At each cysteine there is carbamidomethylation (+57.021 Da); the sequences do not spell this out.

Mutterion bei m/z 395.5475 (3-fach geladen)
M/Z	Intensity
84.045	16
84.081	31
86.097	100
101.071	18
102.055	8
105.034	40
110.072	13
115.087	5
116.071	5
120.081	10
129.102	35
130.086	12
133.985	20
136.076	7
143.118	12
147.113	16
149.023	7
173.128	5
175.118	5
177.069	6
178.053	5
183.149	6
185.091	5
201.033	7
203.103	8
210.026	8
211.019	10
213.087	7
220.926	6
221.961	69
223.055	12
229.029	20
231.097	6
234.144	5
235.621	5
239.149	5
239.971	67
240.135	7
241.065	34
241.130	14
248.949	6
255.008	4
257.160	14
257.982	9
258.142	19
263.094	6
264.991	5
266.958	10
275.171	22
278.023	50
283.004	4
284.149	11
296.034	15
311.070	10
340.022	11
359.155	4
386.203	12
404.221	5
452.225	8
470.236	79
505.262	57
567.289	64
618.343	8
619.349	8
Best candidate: TRPDPITEQK
Estimated probability: 99%
Mods: none; Theoretical neutral mass: 1183.6197 Da; Precursor error: +0.8 ppm; Explained intensity: 49%; Backbone bonds with an ion: 5 of 9; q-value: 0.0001; Source protein: Mediator of RNA polymerase II transcription subunit 8 (MED8, A1ZBT5); Position in protein: 111-120; Observed mass: 1183.621 Da; Order taken from the database: T1-D4, T7-E8
What each peak is: imm L/I at 86.097 | b4 at 470.236 | b5 at 567.289 | y4 at 505.262 | y1-H2O at 129.102 | imm K-NH3 at 84.081 | y2 at 275.171 | y2-NH3 at 258.142 | imm Q at 101.071 | y1 at 147.113 | imm E-H2O at 84.045 | b2-NH3 at 241.130 | y2-H2O at 257.160 | y3-H2O at 386.203 | y1-NH3 at 130.086 | b5++ at 284.149 | y5 at 618.343 | b4-H2O at 452.225 | imm E at 102.055 | b4++ at 235.621 | int TEQ at 359.155

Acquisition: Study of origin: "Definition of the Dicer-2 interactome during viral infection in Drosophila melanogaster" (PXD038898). Sample from Drosophila melanogaster. Whole flies lysed, anti-GFP immunoprecipitation (uMACS), methanol/ammonium acetate precipitation, reduction-alkylation, trypsin digestion; nanoLC C18 reversed-phase, Q Exactive Plus, positive mode DDA, HCD; spectral counting. The protease here was trypsin.